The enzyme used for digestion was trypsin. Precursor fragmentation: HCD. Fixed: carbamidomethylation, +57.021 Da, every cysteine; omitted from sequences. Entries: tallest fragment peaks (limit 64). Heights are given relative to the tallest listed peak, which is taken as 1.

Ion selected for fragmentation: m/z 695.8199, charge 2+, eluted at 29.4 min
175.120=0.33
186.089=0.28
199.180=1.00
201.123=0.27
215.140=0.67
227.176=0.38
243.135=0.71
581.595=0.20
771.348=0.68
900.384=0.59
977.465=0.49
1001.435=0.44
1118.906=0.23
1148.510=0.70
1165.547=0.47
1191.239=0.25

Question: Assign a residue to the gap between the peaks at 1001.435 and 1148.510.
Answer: Difference 147.075, in line with phenylalanine (F) (residue mass 147.068).

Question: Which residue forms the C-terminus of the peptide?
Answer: R = arginine.

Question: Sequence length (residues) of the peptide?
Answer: The peptide has 11 residues.

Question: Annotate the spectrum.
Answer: 175.120 = y1, 215.140 = a2, 243.135 = b2, 771.348 = y6, 900.384 = y7, 1001.435 = y8, 1148.510 = y9

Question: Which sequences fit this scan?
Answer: LEFTEGYNFDR (confidence 0.99)